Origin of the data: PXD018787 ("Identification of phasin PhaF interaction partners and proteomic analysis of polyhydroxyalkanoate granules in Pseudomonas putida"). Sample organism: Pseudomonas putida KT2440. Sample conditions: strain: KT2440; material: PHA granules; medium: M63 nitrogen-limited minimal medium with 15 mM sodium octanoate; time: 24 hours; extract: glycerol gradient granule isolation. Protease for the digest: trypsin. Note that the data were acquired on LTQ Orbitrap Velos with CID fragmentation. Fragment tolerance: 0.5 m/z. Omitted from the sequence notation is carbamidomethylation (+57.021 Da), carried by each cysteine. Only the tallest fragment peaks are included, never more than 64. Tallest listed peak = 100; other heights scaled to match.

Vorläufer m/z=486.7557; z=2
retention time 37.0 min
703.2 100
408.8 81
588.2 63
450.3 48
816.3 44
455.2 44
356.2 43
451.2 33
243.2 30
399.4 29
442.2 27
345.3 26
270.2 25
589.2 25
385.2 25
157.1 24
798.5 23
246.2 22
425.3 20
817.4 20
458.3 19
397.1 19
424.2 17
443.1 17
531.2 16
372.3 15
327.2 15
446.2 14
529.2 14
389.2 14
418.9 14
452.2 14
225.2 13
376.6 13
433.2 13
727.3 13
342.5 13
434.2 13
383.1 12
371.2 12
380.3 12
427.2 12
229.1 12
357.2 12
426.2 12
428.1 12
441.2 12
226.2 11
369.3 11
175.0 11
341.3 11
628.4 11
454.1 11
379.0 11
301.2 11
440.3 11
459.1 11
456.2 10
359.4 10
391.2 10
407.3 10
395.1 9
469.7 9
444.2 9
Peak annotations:
157.1,b2
175.0,y1
246.2,y2
270.2,b3
327.2,y3-H2O
345.3,y3
385.2,b4
408.8,y8²⁺
424.2,b5-H2O
442.2,b5
531.2,y5
588.2,y6
589.2,y6 13C
628.4,b7
703.2,y7
727.3,b8
798.5,b9
816.3,y8
817.4,y8 13C
Candidate: GVLDGGEVAR (99%)
Intensity explained: 45%; Taxon: Pseudomonas putida; Neutral mass: 971.497 Da; Order not fixed by the main ion series: G1-V2, G6-E7